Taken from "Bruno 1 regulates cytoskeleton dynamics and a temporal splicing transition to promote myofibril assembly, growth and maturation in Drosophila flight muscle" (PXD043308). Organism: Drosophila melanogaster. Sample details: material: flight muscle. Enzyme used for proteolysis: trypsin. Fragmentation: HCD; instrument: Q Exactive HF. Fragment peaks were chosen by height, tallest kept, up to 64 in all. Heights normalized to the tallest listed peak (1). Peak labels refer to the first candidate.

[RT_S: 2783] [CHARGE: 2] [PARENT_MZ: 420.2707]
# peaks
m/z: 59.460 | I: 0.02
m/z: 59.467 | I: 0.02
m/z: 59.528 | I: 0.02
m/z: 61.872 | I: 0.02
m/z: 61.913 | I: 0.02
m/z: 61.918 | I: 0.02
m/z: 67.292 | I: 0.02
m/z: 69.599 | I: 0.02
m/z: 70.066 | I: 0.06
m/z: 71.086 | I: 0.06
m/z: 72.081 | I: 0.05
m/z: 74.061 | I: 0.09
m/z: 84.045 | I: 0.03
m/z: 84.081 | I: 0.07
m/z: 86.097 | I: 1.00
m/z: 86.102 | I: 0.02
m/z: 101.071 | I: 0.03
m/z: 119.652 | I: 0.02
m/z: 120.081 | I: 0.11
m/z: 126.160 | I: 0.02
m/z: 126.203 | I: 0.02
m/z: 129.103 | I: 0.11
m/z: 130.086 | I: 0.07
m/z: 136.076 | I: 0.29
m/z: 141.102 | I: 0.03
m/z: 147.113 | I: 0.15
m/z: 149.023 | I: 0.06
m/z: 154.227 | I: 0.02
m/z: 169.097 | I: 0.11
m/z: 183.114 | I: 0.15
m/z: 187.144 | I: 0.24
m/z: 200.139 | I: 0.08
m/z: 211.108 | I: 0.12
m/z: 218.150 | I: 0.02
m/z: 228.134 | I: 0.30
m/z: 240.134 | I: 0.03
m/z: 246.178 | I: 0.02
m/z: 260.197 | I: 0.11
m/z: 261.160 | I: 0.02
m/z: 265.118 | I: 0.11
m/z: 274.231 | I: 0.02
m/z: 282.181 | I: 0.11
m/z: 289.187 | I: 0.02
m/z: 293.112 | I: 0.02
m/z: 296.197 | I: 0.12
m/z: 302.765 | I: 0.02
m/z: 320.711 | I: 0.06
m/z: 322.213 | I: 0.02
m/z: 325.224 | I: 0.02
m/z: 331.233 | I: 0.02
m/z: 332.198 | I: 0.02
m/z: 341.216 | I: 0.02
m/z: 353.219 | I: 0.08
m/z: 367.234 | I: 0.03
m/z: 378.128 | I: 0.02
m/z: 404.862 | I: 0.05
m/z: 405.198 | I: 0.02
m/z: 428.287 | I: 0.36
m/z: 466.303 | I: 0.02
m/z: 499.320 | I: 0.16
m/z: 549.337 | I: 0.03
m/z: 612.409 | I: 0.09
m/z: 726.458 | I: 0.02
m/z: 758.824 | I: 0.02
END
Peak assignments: imm(L/I) 86.097 | y4 428.287 | b2 228.134 | y5 499.320 | y1 147.113 | b2-NH3 211.108 | int(AP) 169.097 | int(IAP) 282.181 | y2 260.197 | y1-H2O 129.103 | y6 612.409 | int(IAPA) 353.219 | a2 200.139 | y1-NH3 130.086 | imm(K-NH3) 84.081 | imm(P) 70.066 | int(APA) 240.134 | int(AP-CO) 141.102 | y3 331.233 | b3 341.216 | y7 726.458
Call: LNIAPAIK
Chance of being right: 99%
Calculated mass: 838.5276 Da | Error: -0.9 ppm | Share of listed intensity explained: 60% | Backbone bonds with an ion: 7 of 7 | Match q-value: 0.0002 | Source protein: Protein boule (bol, Q24207) | Observed mass: 838.527 Da | Order not shown by the fragments: none